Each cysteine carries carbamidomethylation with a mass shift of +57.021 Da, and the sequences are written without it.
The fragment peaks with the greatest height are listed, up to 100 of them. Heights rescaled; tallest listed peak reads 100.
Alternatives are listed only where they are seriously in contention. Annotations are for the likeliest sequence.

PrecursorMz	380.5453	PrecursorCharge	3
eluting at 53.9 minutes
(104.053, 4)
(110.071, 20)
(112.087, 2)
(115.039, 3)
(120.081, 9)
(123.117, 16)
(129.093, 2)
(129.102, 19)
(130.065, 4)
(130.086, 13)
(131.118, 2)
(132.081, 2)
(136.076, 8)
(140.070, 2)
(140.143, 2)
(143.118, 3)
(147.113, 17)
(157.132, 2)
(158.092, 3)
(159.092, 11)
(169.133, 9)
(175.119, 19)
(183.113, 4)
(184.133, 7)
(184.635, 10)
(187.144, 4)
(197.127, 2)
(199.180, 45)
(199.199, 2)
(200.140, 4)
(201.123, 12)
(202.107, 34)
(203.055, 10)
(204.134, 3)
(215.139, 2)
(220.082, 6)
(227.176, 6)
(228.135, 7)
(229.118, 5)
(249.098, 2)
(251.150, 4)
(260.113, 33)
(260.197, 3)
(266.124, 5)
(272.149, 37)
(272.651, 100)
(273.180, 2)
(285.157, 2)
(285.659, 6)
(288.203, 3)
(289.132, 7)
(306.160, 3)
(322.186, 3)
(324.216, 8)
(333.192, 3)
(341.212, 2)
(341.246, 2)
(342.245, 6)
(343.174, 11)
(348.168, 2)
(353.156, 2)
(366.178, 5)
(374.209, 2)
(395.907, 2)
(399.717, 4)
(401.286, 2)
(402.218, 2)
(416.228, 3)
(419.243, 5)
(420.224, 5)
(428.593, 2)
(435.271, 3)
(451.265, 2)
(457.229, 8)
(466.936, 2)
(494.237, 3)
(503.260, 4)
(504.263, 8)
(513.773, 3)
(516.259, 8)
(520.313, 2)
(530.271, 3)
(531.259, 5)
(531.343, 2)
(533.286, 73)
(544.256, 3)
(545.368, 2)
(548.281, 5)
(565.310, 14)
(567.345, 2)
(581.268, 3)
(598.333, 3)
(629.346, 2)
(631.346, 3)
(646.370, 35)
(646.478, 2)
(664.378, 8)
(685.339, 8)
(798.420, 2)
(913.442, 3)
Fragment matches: y1 +K = 147.11, y2 +W = 333.19, y3 +S = 420.22, y4 +Q = 548.28, y5 +H = 685.34, y5++ = 343.17, y6 +L = 798.42, y6++ = 399.72, y7 +D = 913.44, y7++ = 457.23, y8++ +L = 513.77, b2 +LL = 227.18, y1-H2O = 129.10, y1-NH3 = 130.09, y3-H2O = 402.22, y4-H2O = 530.27, y4-NH3 = 531.26, a2 = 199.18, int(HQS) = 353.16, int(DLH) = 366.18, int(DLHQ) = 494.24, imm(H) = 110.07, imm(W) = 159.09
Peptide call: LLDLHQSWK (near certain)
Molecular formula: C53H82N14O14
Theoretical neutral mass: 1138.6135 Da
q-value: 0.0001
Source protein: Geranylgeranyl transferase type-1 subunit beta (PGGT1B, P53609)
Taxon: Homo sapiens
Measured neutral mass: 1138.614 Da
Residues the ladder does not order: none

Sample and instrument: The sample was sourced from Homo sapiens. VCaP cells lysed in 5% SDS, trypsin digestion (S-trap), high-pH reverse phase fractionation into 6 fractions, 2 h nanoLC-MS/MS on Q Exactive Plus, label-free quantification with MaxQuant. Sample conditions: strain: VCaP; material: prostate cancer cell line. The digesting enzyme was trypsin. Spectra from Q Exactive Plus, fragmentation method HCD.